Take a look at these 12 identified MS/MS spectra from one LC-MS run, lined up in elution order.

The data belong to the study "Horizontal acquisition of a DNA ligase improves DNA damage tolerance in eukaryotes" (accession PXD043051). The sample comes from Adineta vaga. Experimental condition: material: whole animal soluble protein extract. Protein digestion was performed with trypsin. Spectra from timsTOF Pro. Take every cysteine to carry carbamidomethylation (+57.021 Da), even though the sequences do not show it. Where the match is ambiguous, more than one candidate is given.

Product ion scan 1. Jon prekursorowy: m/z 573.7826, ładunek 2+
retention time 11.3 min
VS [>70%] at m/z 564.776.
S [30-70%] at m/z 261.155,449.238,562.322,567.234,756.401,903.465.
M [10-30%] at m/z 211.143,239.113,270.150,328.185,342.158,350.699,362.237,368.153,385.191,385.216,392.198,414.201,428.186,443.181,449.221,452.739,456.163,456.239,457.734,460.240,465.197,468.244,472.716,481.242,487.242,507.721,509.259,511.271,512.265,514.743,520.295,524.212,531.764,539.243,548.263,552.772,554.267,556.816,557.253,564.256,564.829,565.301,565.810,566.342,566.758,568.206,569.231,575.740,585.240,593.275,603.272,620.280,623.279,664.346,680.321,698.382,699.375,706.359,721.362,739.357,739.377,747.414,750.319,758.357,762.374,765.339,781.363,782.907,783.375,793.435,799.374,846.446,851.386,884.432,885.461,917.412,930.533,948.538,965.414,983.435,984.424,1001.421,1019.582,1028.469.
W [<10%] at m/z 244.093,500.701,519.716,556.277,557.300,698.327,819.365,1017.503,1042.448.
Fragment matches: 244.093 (b2); 261.155 (y2); 342.158 (int(FGH)); 449.238 (y4); 509.259 (y9(2+)); 562.322 (y5); 564.776 (parent-H2O(2+)); 567.234 (b5-H2O); 568.206 (b5-NH3); 585.240 (b5); 680.321 (b6-H2O); 698.327 (b6); 699.375 (y6); 739.377 (y7-NH3); 756.401 (y7); 781.363 (b7-H2O); 799.374 (b7); 885.461 (y8-H2O); 903.465 (y8); 983.435 (b9-NH3); 1017.503 (y9)
Possible peptides: {"ENFGHLTSNK": "99%"}
PTMs: none
Precursor error: +3.6 ppm
Explained intensity: 35%
Bond coverage: 8 of 9

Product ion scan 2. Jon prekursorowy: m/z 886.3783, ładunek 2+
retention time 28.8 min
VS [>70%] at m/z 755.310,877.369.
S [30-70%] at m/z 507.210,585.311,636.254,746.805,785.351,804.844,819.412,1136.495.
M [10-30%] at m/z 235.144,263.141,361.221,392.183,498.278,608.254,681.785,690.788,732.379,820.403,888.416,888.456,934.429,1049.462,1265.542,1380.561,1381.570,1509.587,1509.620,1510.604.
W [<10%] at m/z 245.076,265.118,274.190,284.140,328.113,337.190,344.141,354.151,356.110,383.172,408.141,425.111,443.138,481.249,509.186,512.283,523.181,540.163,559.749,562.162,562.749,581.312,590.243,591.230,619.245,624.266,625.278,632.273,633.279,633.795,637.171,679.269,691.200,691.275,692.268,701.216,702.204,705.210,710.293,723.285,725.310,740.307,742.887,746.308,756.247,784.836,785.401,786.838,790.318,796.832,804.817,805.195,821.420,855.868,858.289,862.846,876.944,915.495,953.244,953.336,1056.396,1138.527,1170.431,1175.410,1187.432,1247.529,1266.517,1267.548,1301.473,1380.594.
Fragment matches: 235.144 (a2); 245.076 (int(ED)); 263.141 (b2); 274.190 (y2); 361.221 (y3); 392.183 (b3); 481.249 (y4-NH3); 498.278 (y4); 507.210 (b4); 559.749 (y10-H2O(2+)); 585.311 (y5); 608.254 (a5); 624.266 (y11-H2O(2+)); 633.279 (y11(2+)); 636.254 (b5); 681.785 (y12-H2O(2+)); 690.788 (y12(2+)); 723.285 (b6); 732.379 (y6); 746.308 (y13-H2O(2+)); 746.805 (y13-NH3(2+)); 755.310 (y13(2+)); 790.318 (b14-H2O(2+)); 804.844 (y14(2+)); 819.412 (y7); 877.369 (parent-H2O(2+)); 934.429 (y8); 953.336 (b8); 1049.462 (y9); 1136.495 (y10); 1187.432 (b10); 1247.529 (y11-H2O); 1265.542 (y11); 1380.561 (y12); 1381.570 (y12 isotope); 1509.620 (y13)
Possible peptides: {"YVEDESDDSFSHSVR": "99%"}
PTMs: none
Precursor error: +4.9 ppm
Explained intensity: 65%
Bond coverage: 13 of 14

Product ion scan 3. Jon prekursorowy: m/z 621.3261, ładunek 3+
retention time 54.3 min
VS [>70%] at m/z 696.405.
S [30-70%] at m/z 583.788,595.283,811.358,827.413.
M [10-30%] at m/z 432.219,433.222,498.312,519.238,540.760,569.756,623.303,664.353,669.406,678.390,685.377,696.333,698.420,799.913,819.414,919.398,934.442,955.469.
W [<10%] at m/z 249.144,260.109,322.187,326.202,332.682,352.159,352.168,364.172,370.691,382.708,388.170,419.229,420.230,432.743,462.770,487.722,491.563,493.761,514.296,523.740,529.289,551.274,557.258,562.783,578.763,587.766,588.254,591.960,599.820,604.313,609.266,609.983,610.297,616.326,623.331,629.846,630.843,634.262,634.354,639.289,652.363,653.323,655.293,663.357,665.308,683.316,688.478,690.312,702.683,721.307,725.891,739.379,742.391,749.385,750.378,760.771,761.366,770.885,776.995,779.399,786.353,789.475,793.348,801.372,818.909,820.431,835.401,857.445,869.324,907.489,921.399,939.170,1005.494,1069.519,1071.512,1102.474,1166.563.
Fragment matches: 332.682 (y5(2+)); 498.312 (b4); 583.788 (y9(2+)); 599.820 (b10(2+)); 634.262 (int(PNQYM)); 664.353 (y5); 678.390 (b6-H2O); 696.405 (b6); 827.413 (y6); 907.489 (b8); 955.469 (y7); 1069.519 (y8); 1166.563 (y9)
Possible peptides: {"IIRDPTPNQYMCLIK": "90%"}
PTMs: only the fixed ones
Precursor error: -1.4 ppm
Explained intensity: 27%
Bond coverage: 6 of 14

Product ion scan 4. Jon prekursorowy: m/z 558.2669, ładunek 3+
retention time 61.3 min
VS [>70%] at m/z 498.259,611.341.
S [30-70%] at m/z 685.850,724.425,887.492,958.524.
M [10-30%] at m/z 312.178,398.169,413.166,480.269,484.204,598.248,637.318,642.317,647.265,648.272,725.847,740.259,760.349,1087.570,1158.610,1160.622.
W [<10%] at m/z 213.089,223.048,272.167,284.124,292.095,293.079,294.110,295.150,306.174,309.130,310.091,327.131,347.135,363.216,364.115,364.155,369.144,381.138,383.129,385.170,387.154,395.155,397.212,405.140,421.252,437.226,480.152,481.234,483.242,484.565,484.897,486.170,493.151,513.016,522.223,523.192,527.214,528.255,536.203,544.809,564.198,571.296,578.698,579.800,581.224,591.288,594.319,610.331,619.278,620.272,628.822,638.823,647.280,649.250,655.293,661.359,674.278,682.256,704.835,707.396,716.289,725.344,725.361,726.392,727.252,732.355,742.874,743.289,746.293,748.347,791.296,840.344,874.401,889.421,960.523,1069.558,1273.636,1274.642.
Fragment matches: 213.089 (int(PD)); 284.124 (int(PDA)); 295.150 (y2-NH3); 306.174 (y4(2+)); 312.178 (y2); 327.131 (int(NPD)); 387.154 (int(DAEA)); 398.169 (int(NPDA)); 413.166 (int(PDAE)); 481.234 (y3-NH3); 484.204 (int(PDAEA)); 498.259 (y3); 571.296 (y9-NH3(2+)); 579.800 (y9(2+)); 594.319 (y4-NH3); 611.341 (y4); 637.318 (y10(2+)); 647.265 (int(PDAEAY)); 685.850 (y11(2+)); 707.396 (y5-NH3); 724.425 (y5); 742.874 (y12(2+)); 887.492 (y6); 958.524 (y7); 1069.558 (y8-H2O); 1087.570 (y8); 1158.610 (y9); 1273.636 (y10); 1274.642 (y10 isotope)
Possible peptides: {"GMNPDAEAYLIWHR": "99%"}
PTMs: none
Precursor error: -2.3 ppm
Explained intensity: 62%
Bond coverage: 11 of 13

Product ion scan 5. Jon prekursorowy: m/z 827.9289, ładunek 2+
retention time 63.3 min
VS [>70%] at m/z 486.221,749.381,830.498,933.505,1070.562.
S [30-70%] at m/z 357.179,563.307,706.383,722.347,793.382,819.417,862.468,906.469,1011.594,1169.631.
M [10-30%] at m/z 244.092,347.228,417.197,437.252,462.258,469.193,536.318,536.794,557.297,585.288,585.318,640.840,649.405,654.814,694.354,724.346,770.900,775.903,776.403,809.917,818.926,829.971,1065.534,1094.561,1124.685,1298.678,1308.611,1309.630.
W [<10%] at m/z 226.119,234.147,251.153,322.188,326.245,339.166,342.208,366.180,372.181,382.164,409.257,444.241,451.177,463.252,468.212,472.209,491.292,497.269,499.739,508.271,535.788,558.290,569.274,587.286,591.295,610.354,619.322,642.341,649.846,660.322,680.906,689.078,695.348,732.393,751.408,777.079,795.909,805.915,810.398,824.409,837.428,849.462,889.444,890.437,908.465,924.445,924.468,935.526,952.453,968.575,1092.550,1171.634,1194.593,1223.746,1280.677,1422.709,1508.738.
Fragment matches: 234.147 (y2); 244.092 (b2); 322.188 (int(HAL)); 339.166 (b3-H2O); 347.228 (y3); 357.179 (b3); 366.180 (int(EVH)); 417.197 (int(TDIS)); 444.241 (y4-H2O); 462.258 (y4); 468.212 (b4-H2O); 469.193 (b4-NH3); 486.221 (b4); 535.788 (y9(2+)); 557.297 (a5); 563.307 (y5); 585.288 (b5); 585.318 (y10(2+)); 640.840 (y11-H2O(2+)); 649.846 (y11(2+)); 654.814 (b11(2+)); 694.354 (a6); 706.383 (y12(2+)); 722.347 (b6); 749.381 (y6); 770.900 (y13(2+)); 793.382 (b7); 818.926 (parent-H2O(2+)); 819.417 (parent-NH3(2+)); 862.468 (y7); 889.444 (b8-NH3); 906.469 (b8); 933.505 (y8); 1070.562 (y9); 1092.550 (b9); 1169.631 (y10); 1280.677 (y11-H2O); 1298.678 (y11); 1308.611 (b11); 1508.738 (b13)
Possible peptides: {"NELEVHALWTDISK": "99%"}
PTMs: none
Precursor error: +4.2 ppm
Explained intensity: 65%
Bond coverage: 13 of 13

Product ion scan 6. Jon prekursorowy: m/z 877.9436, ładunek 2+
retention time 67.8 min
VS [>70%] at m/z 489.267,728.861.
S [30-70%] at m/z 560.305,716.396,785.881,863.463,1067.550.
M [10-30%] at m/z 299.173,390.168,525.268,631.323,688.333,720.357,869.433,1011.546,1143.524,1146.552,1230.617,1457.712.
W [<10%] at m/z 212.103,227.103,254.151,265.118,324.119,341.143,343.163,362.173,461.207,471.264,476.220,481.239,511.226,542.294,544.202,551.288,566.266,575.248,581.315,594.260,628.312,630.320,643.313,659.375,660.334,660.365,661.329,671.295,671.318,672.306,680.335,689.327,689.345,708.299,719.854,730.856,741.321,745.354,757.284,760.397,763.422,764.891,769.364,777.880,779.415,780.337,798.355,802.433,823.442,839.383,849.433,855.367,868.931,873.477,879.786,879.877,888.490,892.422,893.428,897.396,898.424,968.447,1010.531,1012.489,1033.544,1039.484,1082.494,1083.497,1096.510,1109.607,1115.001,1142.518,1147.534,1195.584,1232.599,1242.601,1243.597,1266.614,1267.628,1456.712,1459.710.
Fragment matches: 212.103 (int(NP)); 227.103 (int(PE)); 299.173 (b3); 343.163 (int(PGTS)); 390.168 (int(PEY)); 489.267 (y5); 525.268 (b5); 542.294 (y6-H2O); 560.305 (y6); 594.260 (int(PEYGF)); 659.375 (y7); 660.334 (a6); 680.335 (y13(2+)); 688.333 (b6); 716.396 (y8); 719.854 (y14-H2O(2+)); 720.357 (y14-H2O(2+) isotope); 728.861 (y14(2+)); 741.321 (int(PEYGFF)); 745.354 (b7); 785.881 (y15(2+)); 863.463 (y9); 868.931 (parent-H2O(2+)); 869.433 (parent-NH3(2+)); 892.422 (b8); 1010.531 (y10); 1039.484 (b9); 1067.550 (y11); 1096.510 (b10); 1195.584 (b11); 1230.617 (y12); 1266.614 (b12); 1267.628 (b12 isotope); 1456.712 (y14)
Possible peptides: {"AINPEYGFFGVAPGTSK": "99%"}
PTMs: none
Precursor error: +2.9 ppm
Explained intensity: 66%
Bond coverage: 11 of 16

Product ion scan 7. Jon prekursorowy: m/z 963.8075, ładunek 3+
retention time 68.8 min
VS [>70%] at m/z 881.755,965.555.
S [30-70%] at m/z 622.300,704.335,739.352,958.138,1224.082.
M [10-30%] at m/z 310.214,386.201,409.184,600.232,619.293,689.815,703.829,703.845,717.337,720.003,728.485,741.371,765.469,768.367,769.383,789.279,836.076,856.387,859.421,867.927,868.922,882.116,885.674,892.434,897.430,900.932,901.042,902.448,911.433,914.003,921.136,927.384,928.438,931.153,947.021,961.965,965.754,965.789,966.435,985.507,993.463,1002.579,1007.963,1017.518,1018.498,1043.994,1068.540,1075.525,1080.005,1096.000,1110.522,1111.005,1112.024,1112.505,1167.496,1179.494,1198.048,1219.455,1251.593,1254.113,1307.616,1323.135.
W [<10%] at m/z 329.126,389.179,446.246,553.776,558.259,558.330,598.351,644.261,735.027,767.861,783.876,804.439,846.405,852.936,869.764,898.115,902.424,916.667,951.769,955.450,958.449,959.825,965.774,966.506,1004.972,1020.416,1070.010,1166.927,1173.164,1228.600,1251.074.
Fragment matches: 386.201 (b4); 409.184 (int(AEAH)); 553.776 (b10(2+)); 622.300 (b11(2+)); 703.829 (b12(2+)); 704.335 (b12(2+) isotope); 739.352 (b13(2+)); 741.371 (b7); 767.861 (b14(2+)); 804.439 (y7); 856.387 (b8); 859.421 (b16-NH3(2+)); 867.927 (b16(2+)); 892.434 (y16(2+)); 902.424 (b17-H2O(2+)); 911.433 (b17(2+)); 958.138 (parent-NH3(3+)); 1017.518 (y18(2+)); 1068.540 (y9); 1070.010 (b20-H2O(2+)); 1251.074 (b23(2+)); 1307.616 (b24(2+))
Possible peptides: {"GKAEAHFDIHHYAGTVSYTATGWLEK": "99%"}
PTMs: none
Precursor error: +4.3 ppm
Explained intensity: 27%
Bond coverage: 13 of 25

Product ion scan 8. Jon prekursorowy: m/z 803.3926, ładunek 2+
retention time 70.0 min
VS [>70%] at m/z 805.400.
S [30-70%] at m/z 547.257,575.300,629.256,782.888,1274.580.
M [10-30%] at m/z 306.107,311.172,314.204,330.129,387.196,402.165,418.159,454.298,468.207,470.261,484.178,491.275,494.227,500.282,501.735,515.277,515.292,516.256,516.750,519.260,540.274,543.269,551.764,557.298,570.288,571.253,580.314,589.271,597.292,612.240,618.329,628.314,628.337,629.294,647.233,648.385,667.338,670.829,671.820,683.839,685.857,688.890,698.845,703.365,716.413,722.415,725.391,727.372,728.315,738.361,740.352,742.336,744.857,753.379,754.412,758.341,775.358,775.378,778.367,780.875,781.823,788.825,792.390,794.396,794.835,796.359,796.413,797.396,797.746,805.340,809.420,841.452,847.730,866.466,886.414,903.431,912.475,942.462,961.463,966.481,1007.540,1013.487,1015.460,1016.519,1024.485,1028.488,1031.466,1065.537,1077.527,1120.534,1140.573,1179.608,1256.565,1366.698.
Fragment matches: 314.204 (y3-H2O); 519.260 (a5); 547.257 (b5); 557.298 (y6-H2O); 575.300 (y6); 628.314 (b6-H2O); 629.294 (b6-NH3); 703.365 (y7); 758.341 (b7-NH3); 775.358 (b7); 794.396 (parent-H2O(2+)); 886.414 (b8-NH3); 903.431 (b8); 942.462 (y9-H2O); 1013.487 (b9-H2O); 1031.466 (b9); 1256.565 (b12-H2O); 1274.580 (b12)
Possible peptides: {"QM[Oxidation]SALVEQQAGDILS": "90%"}
PTMs: oxidation on M2
Precursor error: -0.6 ppm
Explained intensity: 20%
Bond coverage: 5 of 14

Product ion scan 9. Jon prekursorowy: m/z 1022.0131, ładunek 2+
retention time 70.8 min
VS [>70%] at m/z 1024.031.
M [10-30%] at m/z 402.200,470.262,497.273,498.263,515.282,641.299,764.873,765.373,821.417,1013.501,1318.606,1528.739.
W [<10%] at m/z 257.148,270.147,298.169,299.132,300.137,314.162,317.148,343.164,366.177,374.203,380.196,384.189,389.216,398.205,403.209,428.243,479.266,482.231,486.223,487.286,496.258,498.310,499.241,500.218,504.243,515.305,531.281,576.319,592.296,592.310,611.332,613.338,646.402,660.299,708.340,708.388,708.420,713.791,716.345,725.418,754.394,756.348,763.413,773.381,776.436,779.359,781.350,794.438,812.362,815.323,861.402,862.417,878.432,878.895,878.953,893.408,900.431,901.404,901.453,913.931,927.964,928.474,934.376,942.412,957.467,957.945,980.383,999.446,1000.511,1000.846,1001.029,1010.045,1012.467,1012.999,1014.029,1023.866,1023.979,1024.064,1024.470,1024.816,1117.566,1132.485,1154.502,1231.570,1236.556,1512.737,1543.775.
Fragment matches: 270.147 (b3-H2O); 366.177 (int(LHD)); 374.203 (a4); 384.189 (b4-H2O); 389.216 (y3); 402.200 (b4); 487.286 (a5); 497.273 (b5-H2O); 498.263 (b5-NH3); 504.243 (y4); 515.282 (b5); 641.299 (y5); 708.388 (b7-NH3); 716.345 (y12(2+)); 725.418 (b7); 754.394 (y6); 764.873 (y13(2+)); 765.373 (y13(2+) isotope); 794.438 (b8-H2O); 821.417 (y14(2+)); 878.432 (y15(2+)); 901.453 (y7); 927.964 (y16(2+)); 1012.999 (parent-H2O(2+)); 1013.501 (parent-NH3(2+)); 1231.570 (y10); 1318.606 (y11); 1528.739 (y13)
Possible peptides: {"STVNLPISDTNFLHDVDR": "99%"}
PTMs: none
Precursor error: +2.3 ppm
Explained intensity: 46%
Bond coverage: 12 of 17

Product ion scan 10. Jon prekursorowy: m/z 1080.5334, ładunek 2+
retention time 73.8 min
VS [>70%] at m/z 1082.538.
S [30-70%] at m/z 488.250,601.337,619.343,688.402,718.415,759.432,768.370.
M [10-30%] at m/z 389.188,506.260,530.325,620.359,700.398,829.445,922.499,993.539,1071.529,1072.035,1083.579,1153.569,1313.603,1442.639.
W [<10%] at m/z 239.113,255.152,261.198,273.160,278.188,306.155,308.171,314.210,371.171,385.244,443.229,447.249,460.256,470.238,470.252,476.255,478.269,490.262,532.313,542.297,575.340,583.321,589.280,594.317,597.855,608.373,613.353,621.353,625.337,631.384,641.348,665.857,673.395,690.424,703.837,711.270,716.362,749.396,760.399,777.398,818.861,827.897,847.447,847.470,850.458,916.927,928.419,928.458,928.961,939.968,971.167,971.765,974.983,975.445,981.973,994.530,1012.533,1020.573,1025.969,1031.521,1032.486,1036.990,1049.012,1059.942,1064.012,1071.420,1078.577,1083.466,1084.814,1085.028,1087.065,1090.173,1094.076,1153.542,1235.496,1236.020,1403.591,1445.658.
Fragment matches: 314.210 (int(TVL)); 385.244 (int(ATVL)); 389.188 (b4-H2O); 478.269 (a5); 488.250 (b5-H2O); 506.260 (b5); 530.325 (y5); 601.337 (b6-H2O); 619.343 (b6); 631.384 (y6); 688.402 (y7); 700.398 (b7-H2O); 718.415 (b7); 759.432 (y8); 827.897 (y15(2+)); 829.445 (b8-H2O); 847.447 (b8); 922.499 (y9); 993.539 (y10); 1036.990 (y19(2+)); 1071.529 (parent-H2O(2+)); 1072.035 (parent-NH3(2+)); 1153.569 (y11); 1313.603 (y12); 1442.639 (y13)
Possible peptides: {"SFATVLVECCAYAGTGNVLK": "99%"}
PTMs: only the fixed ones
Precursor error: +6.1 ppm
Explained intensity: 48%
Bond coverage: 12 of 19

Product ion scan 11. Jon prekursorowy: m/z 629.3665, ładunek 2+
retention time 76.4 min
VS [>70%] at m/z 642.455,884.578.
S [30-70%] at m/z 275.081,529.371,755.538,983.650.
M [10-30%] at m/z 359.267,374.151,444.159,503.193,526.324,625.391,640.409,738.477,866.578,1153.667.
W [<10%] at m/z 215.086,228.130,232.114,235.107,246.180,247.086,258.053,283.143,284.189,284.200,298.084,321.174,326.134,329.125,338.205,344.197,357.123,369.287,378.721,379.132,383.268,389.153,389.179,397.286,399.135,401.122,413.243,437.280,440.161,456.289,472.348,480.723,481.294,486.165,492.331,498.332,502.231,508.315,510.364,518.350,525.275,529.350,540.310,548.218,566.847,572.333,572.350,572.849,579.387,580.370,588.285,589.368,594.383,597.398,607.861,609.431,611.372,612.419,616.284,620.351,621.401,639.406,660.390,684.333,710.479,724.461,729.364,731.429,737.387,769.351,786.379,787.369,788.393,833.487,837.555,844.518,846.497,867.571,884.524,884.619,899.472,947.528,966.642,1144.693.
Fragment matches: 246.180 (y2); 247.086 (a2); 258.053 (b2-NH3); 275.081 (b2); 357.123 (b3-NH3); 359.267 (y3); 374.151 (b3); 383.268 (int(GLLV)); 389.153 (int(CVE)); 413.243 (int(ELIG)); 472.348 (y4); 486.165 (b4-NH3); 492.331 (y9(2+)); 502.231 (int(CVEL)); 503.193 (b4); 529.371 (y5); 572.350 (y10(2+)); 572.849 (y10(2+) isotope); 588.285 (a5); 616.284 (b5); 620.351 (parent-H2O(2+)); 642.455 (y6); 729.364 (b6); 755.538 (y7); 769.351 (b7-NH3); 786.379 (b7); 866.578 (y8-H2O); 867.571 (y8-NH3); 884.578 (y8); 899.472 (b8); 966.642 (y9-NH3); 983.650 (y9)
Possible peptides: {"NCVELIGLLVK": "99%"}
PTMs: only the fixed ones
Precursor error: +1.7 ppm
Explained intensity: 62%
Bond coverage: 9 of 10

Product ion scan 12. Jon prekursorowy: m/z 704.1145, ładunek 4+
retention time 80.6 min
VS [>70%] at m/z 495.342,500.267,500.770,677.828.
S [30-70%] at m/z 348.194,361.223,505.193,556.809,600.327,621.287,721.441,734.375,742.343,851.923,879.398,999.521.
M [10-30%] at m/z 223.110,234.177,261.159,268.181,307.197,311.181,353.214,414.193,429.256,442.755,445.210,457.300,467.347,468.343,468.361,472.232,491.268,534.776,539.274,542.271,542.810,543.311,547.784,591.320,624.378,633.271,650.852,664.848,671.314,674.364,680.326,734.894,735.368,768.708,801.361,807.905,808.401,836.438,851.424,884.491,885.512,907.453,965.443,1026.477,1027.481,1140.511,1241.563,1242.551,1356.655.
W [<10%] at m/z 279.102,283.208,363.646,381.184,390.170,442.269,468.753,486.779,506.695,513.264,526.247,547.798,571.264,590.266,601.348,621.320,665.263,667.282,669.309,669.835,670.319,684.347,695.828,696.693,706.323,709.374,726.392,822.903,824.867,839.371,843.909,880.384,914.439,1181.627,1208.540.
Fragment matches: 261.159 (int(FL)); 268.181 (b2-NH3); 348.194 (int(ISF)); 361.223 (b6(2+)); 390.170 (int(PEY)); 442.269 (int(LITN)); 442.755 (b7(2+)); 467.347 (a4); 491.268 (b8-H2O(2+)); 495.342 (b4); 500.267 (b8(2+)); 500.770 (b8(2+) isotope); 505.193 (int(PEYD)); 542.271 (y4); 547.798 (b9-H2O(2+)); 556.809 (b9(2+)); 591.320 (b10-H2O(2+)); 600.327 (b10(2+)); 621.287 (y10(2+)); 664.848 (b11-H2O(2+)); 669.309 (y11-NH3(2+)); 671.314 (y5); 677.828 (y11(2+)); 721.441 (b6); 734.375 (y12(2+)); 742.343 (y6); 807.905 (y13(2+)); 808.401 (y13(2+) isotope); 851.424 (y14(2+)); 879.398 (y7); 884.491 (b7); 999.521 (b8); 1026.477 (y8); 1140.511 (y9); 1181.627 (b10-H2O); 1241.563 (y10)
Possible peptides: {"RKPIPEYDISFLITNFHAETMYK": "99%"}
PTMs: none
Precursor error: +1.1 ppm
Explained intensity: 59%
Bond coverage: 15 of 22